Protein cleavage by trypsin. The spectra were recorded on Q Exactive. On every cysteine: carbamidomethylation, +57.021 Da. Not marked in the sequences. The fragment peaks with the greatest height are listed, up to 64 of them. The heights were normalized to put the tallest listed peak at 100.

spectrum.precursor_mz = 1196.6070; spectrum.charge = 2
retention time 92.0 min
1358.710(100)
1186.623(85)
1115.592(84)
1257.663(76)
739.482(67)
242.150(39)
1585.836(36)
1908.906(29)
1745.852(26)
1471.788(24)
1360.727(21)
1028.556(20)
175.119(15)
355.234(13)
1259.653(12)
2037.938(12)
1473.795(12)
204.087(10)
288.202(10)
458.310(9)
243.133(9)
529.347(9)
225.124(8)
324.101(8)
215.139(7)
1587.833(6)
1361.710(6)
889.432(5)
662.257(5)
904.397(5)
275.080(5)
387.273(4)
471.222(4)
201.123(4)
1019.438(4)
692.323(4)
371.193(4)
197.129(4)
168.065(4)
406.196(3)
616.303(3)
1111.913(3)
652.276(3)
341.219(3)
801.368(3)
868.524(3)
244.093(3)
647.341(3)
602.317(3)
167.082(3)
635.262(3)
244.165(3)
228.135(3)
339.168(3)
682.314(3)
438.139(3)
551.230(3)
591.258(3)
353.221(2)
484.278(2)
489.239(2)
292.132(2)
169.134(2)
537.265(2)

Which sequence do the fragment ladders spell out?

The precursor sits at m/z 1196.6070 with charge 2+, so the neutral mass is 2391.199 Da.

y series, C-terminal residue first, counted from water plus a proton (19.018):
y1 175.119: +156.101 = R
y2 288.202: +113.083 = L/I
y3 387.273: +99.071 = V
y4 458.310: +71.037 = A
y5 529.347: +71.037 = A
y7 739.482: +210.135 = tentatively L/I + P, order unknown
y8 868.524: +129.042 = E
y9 1028.556: +160.032 = C(+57.02)
y10 1115.592: +87.036 = S
y11 1186.623: +71.031 = A
y12 1257.663: +71.040 = A
y13 1358.710: +101.047 = T
y14 1471.788: +113.078 = L/I
y15 1585.836: +114.048 = N
y16 1745.852: +160.016 = C(+57.02)
y17 1908.906: +163.054 = Y
Between the last y ion and the whole peptide (MH+): 483.30 = a gap of unknown composition

b series read N-terminus first; origin at a proton (1.007):
b2 242.150: +241.143 = tentatively L/I + Q, order unknown
b3 355.234: +113.084 = L/I
b4 484.278: +129.044 = E
b5 647.341: +163.063 = Y

What the steps support is [241.143]LEYCNLTAASCE[210.135]AAVLR; they leave the rest open. Any L could be I.

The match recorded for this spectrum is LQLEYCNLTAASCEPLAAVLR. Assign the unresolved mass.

- LQ: calculated 241.143, observed 241.143
- PL: calculated 210.137, observed 210.135
Whole peptide: calculated 2391.193 Da, measured 2391.199.

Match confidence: 99%
Peaks accounted for:
175.119: y1
288.202: y2
387.273: y3
458.310: y4
529.347: y5
739.482: y7
868.524: y8
1028.556: y9
1115.592: y10
1186.623: y11
1257.663: y12
1358.710: y13
1471.788: y14
1585.836: y15
1745.852: y16
1908.906: y17
242.150: b2
355.234: b3
484.278: b4
647.341: b5
225.124: b2-NH3
904.397: b7-NH3
197.129: internal LT-H2O
215.139: internal LT
228.135: internal NL
243.133: internal LE
275.080: internal CN
324.101: internal YC
353.221: internal PLAA
371.193: internal QLE
406.196: internal LEY
551.230: internal YCNL